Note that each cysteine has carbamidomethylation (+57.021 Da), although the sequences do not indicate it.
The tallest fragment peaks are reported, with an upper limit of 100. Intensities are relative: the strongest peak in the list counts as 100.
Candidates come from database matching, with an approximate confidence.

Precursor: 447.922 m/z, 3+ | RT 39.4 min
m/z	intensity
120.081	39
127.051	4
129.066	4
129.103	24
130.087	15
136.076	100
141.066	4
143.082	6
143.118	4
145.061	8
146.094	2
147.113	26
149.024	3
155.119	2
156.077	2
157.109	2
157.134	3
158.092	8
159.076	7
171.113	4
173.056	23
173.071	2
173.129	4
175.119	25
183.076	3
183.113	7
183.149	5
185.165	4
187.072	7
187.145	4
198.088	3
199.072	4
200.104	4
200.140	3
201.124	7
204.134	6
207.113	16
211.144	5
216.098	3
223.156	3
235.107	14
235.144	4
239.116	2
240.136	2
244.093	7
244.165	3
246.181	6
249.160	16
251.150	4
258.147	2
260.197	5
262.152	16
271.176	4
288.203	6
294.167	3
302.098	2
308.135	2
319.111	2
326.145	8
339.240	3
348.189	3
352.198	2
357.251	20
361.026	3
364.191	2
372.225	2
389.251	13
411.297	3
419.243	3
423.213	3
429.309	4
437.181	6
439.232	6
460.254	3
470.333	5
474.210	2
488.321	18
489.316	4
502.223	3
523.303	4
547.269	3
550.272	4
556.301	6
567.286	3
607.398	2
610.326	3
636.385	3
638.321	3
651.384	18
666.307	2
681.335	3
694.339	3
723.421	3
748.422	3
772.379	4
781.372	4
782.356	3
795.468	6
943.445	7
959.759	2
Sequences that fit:
  IYAAQSTHLPLK (99%)
Elemental formula: C62H100N16O17; Theoretical neutral mass: 1340.7452 Da; Matched intensity: 34%; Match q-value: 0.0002; From protein: Protein translocase subunit SecY (secY, B4F1K4); Observed mass: 1340.744 Da
Matched peaks:
Imm-Y: 136.076
y1: 147.113
y1-H2O: 129.103
y3: 357.251
a2: 249.160
y1-NH3: 130.087
internal STH: 326.145
y7: 795.468
internal STHL: 439.232
y4: 470.333
y2: 260.197
b3: 348.189
y3-H2O: 339.240
y5: 607.398
internal THL: 352.198
internal STH-H2O: 308.135

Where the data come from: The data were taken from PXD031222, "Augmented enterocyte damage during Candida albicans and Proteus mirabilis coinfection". The study's record names Candida albicans and Proteus mirabilis HI4320. Conditions of this sample: strain: HI4320; medium: KBM cell culture medium; treatment: none (unconditioned medium); time: 5 h. The digest was prepared with trypsin. These spectra were measured on Q Exactive HF.